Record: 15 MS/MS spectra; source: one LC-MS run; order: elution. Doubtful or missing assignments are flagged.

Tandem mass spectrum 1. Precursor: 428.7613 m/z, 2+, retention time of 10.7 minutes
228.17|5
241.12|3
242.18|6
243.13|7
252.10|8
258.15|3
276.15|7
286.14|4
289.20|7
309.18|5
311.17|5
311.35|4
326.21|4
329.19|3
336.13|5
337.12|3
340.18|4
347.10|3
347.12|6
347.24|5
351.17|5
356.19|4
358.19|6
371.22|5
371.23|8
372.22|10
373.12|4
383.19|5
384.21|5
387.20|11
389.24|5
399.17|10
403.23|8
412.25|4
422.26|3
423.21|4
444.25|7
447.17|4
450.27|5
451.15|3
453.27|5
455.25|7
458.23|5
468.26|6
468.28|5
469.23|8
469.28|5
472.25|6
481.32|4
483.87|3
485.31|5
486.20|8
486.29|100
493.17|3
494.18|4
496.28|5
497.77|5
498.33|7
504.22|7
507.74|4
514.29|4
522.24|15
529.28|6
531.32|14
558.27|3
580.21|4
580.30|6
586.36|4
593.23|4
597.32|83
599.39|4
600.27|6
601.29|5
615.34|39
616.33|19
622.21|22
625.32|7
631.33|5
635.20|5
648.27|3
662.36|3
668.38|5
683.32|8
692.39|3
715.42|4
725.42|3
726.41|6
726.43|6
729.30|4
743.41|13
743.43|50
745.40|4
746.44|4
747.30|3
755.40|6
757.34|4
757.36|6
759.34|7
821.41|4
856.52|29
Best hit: IKEPIEK
Estimated probability: 55%
Alternatives: none close
Marked peaks:
m/z 486.29: y4
m/z 597.32: y5-H2O
m/z 743.43: y6
m/z 615.34: y5
m/z 856.52: precursor
m/z 372.22: y6++
m/z 371.23: b3
m/z 469.23: internal EPIE
m/z 276.15: y2
m/z 242.18: b2
m/z 726.41: y6-NH3
m/z 468.28: b4
m/z 389.24: y3
m/z 450.27: b4-H2O
m/z 258.15: y2-H2O
m/z 692.39: b6-H2O
m/z 725.42: y6-H2O

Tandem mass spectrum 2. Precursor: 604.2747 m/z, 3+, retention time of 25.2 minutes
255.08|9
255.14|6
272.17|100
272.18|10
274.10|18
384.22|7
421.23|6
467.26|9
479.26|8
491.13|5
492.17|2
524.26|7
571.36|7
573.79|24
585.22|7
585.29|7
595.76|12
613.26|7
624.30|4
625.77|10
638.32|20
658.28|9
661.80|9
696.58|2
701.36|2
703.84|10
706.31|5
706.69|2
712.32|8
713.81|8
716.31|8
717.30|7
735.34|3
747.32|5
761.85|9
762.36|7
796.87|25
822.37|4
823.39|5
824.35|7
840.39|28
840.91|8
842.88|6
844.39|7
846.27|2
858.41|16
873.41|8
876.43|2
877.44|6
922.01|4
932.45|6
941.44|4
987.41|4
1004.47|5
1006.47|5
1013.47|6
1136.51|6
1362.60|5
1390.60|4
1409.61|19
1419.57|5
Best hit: no confident match

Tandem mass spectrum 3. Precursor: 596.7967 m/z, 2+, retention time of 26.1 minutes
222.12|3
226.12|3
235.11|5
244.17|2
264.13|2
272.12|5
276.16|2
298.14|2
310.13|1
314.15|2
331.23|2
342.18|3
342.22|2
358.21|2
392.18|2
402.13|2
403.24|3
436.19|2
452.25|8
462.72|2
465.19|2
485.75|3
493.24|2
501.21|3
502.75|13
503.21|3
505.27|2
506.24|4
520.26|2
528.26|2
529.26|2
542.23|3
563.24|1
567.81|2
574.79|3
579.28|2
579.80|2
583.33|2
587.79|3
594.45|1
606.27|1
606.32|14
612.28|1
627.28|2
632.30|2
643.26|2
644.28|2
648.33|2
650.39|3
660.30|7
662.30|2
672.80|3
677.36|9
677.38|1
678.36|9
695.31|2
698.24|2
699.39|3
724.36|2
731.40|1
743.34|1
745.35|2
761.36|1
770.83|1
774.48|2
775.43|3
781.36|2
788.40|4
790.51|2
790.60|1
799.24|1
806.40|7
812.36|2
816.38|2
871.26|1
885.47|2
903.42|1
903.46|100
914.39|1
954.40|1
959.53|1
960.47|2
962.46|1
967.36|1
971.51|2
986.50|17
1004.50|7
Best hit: no reliable match

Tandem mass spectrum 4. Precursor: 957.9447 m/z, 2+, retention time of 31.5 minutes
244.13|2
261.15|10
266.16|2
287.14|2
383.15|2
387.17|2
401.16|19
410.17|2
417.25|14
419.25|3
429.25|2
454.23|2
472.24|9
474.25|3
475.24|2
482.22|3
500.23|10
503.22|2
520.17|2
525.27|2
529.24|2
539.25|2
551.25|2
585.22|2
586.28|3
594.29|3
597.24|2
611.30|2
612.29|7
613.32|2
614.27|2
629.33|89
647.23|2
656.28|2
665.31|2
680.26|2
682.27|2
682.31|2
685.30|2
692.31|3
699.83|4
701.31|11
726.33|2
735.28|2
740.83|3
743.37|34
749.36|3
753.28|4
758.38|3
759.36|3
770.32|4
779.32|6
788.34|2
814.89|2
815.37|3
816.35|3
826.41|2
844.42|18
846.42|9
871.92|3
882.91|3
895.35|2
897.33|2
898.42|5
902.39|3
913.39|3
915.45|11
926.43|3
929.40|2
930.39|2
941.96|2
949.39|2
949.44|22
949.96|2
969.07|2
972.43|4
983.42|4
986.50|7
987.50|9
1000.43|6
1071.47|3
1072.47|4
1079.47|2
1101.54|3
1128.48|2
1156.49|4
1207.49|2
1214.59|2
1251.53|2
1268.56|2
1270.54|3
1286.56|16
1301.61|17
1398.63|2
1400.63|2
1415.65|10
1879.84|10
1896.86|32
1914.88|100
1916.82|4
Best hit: no confident match
Seems to contain ions of: DGLDVNSNNAATNPNGVNK [z=2] - y2 261.15, y4 417.25, b5 500.23, b7 701.31, b10 1000.43, b11 1071.47, b13 1286.56

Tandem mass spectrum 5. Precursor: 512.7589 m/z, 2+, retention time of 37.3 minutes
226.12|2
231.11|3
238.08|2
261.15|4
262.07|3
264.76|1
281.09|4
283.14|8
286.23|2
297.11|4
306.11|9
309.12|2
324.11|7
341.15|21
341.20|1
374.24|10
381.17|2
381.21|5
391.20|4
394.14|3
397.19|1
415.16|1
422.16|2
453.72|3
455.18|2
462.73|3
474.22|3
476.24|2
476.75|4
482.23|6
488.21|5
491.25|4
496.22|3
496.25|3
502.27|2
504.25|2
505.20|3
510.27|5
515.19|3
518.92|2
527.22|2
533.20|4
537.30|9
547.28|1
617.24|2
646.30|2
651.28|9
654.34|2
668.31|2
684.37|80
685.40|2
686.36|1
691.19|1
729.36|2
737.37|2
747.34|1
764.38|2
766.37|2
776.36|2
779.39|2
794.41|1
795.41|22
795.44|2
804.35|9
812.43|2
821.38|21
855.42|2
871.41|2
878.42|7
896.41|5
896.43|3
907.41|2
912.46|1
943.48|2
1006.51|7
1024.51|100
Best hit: no confident match

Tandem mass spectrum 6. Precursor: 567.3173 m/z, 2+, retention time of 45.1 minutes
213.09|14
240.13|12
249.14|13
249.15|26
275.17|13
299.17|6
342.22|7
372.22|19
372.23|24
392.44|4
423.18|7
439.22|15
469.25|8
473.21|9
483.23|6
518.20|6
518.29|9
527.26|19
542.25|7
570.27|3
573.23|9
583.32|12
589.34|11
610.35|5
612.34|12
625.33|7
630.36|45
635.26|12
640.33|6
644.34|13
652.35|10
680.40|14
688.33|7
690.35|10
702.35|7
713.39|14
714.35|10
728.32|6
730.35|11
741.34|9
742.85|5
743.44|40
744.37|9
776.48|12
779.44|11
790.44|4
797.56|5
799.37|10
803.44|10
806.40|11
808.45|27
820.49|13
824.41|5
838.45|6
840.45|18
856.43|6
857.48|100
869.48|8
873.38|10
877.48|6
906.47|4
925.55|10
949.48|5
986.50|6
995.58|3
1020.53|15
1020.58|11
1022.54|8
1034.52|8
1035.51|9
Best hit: LYNLQNLQK
Estimated probability: 85%
Alternatives: none close
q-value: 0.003
Order taken from the database: L1-Y2, Q5-L7, Q8-K9
Marked peaks:
m/z 857.48: y7
m/z 630.36: y5
m/z 743.44: y6
m/z 372.23: y6++
m/z 840.45: y7-NH3
m/z 275.17: y2

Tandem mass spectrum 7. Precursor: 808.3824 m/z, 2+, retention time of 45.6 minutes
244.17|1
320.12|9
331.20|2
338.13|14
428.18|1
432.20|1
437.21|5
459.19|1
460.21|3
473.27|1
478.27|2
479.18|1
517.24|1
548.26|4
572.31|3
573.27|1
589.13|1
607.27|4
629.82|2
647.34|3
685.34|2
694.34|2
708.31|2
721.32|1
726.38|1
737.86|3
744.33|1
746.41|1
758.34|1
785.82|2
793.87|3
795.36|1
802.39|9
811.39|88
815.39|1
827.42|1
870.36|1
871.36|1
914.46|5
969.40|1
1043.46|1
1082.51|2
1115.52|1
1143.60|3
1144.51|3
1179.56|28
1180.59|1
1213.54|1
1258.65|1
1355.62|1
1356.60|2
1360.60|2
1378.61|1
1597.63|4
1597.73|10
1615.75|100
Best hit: unknown

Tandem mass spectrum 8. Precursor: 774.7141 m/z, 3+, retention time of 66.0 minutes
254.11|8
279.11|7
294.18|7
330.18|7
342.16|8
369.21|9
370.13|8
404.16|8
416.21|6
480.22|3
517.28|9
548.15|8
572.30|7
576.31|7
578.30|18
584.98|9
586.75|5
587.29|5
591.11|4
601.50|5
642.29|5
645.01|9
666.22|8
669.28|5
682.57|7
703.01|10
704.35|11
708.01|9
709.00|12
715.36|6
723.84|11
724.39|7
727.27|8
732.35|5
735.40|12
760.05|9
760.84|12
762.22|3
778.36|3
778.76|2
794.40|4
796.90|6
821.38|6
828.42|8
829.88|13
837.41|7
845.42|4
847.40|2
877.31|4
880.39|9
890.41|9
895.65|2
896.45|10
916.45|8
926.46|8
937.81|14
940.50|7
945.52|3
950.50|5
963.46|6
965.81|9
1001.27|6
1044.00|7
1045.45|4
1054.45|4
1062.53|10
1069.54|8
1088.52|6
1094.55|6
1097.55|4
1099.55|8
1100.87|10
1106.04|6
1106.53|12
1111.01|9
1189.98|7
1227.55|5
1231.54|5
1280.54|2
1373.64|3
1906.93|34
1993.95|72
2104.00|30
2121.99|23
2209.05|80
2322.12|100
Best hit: ISQSGYDC[+57.0215]LTKEEKEFLFK
Estimated probability: 45%
Alternatives: none close
Marked peaks:
m/z 2322.12: precursor
m/z 2209.05: y18
m/z 1993.95: y16
m/z 1906.93: y15
m/z 2104.00: y17-H2O
m/z 2121.99: y17
m/z 916.45: y14-H2O++
m/z 1069.54: y8
m/z 940.50: y7
m/z 294.18: y2
m/z 416.21: b4
m/z 1088.52: b18++

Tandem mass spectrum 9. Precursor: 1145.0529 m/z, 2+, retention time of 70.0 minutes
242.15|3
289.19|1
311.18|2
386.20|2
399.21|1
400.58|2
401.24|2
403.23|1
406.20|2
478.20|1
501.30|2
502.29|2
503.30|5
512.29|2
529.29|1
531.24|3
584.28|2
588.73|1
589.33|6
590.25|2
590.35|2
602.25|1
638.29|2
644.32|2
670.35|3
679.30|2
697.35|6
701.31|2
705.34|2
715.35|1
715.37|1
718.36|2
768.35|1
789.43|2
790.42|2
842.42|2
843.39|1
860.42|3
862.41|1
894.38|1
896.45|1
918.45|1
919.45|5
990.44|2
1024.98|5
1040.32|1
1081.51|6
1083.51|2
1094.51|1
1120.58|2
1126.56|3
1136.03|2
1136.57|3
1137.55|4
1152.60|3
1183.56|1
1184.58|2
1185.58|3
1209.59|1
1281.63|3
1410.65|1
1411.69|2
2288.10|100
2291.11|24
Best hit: no confident match
Seems to contain ions of: IQSSIDAYESLYEAESVNAAK [z=2] - y3 289.19, y4 403.23, y6 589.33, b6 644.32, y9 918.45, b10 1094.51, y12 1281.63

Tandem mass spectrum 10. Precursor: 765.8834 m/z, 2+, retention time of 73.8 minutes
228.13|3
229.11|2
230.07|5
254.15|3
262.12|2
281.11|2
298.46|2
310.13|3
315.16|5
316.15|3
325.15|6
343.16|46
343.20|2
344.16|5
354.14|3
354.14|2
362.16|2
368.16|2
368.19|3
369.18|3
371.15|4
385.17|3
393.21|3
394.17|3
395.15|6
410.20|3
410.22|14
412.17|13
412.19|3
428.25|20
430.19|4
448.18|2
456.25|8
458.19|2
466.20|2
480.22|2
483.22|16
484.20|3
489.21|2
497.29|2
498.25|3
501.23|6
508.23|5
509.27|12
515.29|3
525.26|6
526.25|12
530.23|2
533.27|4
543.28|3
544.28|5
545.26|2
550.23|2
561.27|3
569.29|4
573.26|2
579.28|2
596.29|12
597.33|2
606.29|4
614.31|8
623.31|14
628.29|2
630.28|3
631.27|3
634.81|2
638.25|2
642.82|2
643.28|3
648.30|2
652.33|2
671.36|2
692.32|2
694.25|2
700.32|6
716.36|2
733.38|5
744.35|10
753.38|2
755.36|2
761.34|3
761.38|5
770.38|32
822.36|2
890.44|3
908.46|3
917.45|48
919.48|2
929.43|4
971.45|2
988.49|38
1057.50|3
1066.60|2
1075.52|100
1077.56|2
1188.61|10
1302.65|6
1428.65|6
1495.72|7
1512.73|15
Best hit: no peptide assigned

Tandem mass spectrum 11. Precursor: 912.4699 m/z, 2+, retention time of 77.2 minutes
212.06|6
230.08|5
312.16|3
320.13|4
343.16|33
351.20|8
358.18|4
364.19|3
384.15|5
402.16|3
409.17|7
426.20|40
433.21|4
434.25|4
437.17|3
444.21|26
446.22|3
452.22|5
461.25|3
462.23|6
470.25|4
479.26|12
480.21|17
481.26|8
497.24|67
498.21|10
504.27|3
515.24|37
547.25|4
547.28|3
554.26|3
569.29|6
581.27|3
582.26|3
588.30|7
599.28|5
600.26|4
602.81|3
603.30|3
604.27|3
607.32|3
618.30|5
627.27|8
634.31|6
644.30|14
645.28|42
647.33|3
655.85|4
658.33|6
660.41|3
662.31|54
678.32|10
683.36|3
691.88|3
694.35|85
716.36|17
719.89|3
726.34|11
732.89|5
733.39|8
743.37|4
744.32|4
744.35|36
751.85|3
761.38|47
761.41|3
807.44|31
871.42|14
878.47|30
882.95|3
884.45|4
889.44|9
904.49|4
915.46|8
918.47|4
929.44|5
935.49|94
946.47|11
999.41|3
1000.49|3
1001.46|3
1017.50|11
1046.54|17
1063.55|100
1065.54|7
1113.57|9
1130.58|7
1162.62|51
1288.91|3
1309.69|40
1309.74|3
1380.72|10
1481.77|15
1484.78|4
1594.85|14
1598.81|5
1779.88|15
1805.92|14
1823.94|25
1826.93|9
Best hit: DNLTAFVQGAISQQGFK
Estimated probability: 60%
Alternatives: NDLTAFVQGAISQQGFK, probability 35%
Marked peaks for the first candidate:
m/z 1063.55: y10
m/z 935.49: y9
m/z 694.35: y6
m/z 497.24: b5-H2O
m/z 662.31: b6
m/z 1162.62: y11
m/z 761.38: b7
m/z 645.28: b6-NH3
m/z 426.20: b4-H2O
m/z 1309.69: y12
m/z 515.24: b5
m/z 744.35: b7-NH3
m/z 343.16: b3
m/z 807.44: y7
m/z 878.47: y8
m/z 444.21: b4
m/z 1823.94: precursor
m/z 1046.54: y10-NH3
m/z 1481.77: y14
m/z 1594.85: y15
m/z 644.30: b6-H2O
m/z 479.26: y4
m/z 946.47: b9
m/z 1017.50: b10
m/z 1380.72: y13
m/z 889.44: b8
m/z 1113.57: b11-NH3
m/z 733.39: a7
m/z 351.20: y3
m/z 1130.58: b11
m/z 634.31: a6
m/z 462.23: y4-NH3
m/z 230.08: b2
m/z 929.44: b9-NH3
m/z 918.47: y9-NH3
m/z 743.37: b7-H2O
m/z 461.25: y4-H2O
m/z 607.32: y5

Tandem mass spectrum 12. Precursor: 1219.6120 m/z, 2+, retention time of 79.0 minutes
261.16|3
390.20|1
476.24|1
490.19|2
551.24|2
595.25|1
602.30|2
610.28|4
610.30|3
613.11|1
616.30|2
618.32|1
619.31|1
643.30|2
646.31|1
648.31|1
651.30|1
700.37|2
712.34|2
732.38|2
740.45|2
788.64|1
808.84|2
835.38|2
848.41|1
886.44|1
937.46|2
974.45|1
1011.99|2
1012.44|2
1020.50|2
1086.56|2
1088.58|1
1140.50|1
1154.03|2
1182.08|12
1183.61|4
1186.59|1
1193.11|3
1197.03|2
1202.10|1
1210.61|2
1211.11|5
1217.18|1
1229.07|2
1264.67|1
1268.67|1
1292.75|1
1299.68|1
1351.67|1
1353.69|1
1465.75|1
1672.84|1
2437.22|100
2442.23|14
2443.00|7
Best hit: unidentified

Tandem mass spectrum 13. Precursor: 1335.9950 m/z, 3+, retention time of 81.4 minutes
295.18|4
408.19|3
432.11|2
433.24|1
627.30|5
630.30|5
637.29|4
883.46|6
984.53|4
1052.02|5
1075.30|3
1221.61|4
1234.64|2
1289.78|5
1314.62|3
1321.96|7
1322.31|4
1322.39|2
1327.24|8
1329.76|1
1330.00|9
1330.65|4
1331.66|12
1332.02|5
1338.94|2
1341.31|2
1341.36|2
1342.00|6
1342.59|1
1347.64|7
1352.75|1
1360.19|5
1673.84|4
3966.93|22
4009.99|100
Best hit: no peptide assigned

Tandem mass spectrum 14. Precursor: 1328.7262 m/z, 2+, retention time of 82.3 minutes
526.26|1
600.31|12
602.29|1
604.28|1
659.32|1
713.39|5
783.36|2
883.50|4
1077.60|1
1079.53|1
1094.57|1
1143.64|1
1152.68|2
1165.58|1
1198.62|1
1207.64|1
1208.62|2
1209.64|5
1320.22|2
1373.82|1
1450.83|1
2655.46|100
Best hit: unassigned
Seems to contain ions of: LLYDNLNFTLPQAGIVGIIGPNGAGK [z=2] - y7 600.31, y8 713.39, y10 883.50, y13 1152.68, b10 1207.64

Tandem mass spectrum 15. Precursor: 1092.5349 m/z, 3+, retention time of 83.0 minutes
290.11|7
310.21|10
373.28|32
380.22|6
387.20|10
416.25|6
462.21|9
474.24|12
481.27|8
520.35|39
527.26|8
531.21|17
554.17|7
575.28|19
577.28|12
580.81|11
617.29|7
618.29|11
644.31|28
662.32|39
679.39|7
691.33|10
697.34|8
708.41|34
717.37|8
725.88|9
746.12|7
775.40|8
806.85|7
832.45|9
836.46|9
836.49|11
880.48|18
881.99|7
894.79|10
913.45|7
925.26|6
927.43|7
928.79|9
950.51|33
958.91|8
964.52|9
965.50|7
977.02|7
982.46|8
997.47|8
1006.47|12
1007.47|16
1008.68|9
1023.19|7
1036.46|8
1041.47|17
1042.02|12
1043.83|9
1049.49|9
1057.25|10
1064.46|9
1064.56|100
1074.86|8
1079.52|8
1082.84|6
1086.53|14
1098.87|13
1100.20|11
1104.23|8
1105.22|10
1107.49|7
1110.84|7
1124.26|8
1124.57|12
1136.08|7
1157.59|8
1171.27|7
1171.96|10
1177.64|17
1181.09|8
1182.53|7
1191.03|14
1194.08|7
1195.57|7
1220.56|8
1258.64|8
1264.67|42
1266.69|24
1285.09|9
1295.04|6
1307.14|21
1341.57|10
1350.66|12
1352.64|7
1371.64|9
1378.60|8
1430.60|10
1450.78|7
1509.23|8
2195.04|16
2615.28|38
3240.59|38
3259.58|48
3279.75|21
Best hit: no confident match
Seems to contain ions of: GTMALTSPSC[+57.0215]TSFSSPIVWSINNQGMFILK [z=3] - b5 474.24, y4 520.35, b7 662.32, y6 708.41, y8 950.51, y9 1064.56, y10 1177.64, y11 1264.67

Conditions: Biological source: Flavobacterium johnsoniae. Sample details: medium: CYE medium. The proteins underwent trypsin digestion. MS/MS acquired on timsTOF Pro.